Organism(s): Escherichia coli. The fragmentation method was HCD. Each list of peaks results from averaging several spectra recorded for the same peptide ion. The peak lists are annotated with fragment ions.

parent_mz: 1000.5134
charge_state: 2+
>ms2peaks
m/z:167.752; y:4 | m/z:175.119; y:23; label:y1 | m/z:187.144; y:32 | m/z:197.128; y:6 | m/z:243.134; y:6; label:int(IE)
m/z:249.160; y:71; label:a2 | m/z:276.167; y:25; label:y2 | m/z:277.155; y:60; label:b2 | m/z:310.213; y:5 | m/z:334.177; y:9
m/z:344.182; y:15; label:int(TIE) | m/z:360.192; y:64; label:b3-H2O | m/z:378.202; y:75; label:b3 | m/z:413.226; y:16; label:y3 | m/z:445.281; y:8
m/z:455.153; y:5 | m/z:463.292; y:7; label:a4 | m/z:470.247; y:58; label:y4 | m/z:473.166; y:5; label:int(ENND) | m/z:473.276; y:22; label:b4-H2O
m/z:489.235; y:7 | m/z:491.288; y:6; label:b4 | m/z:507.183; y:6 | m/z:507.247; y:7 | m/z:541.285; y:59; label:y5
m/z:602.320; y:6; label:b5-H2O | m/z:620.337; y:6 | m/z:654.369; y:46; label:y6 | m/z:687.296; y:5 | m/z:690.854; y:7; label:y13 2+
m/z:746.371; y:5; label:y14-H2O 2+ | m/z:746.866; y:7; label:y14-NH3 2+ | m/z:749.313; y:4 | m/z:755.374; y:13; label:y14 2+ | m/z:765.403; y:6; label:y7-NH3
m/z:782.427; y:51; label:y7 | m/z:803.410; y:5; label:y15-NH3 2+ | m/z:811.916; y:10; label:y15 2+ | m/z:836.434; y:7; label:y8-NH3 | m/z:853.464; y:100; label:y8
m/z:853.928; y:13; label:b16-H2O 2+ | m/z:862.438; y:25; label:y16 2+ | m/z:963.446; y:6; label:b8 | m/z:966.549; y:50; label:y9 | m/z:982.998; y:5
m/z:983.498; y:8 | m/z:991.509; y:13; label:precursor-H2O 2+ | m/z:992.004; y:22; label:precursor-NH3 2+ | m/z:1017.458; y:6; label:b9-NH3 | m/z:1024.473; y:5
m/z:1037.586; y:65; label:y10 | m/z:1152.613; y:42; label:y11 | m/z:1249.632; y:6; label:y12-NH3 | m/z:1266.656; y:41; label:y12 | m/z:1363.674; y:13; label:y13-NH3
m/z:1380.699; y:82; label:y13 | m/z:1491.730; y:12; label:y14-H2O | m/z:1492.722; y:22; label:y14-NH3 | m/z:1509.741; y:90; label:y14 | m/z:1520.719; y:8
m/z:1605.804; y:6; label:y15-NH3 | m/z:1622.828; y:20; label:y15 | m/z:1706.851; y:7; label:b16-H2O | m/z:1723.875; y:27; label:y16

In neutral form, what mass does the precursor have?
Taking the proton mass 1.00728 off the m/z and then multiplying by 2 gives 1999.012 Da.

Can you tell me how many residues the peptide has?
18 residues.

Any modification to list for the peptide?
No, none to report.

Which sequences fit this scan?
1) YITIENNDALAQLAGHTR (very high, 99%)

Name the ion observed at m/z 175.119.
The ion observed at m/z 175.119 is y1. It represents the last residue (R), charge 1+.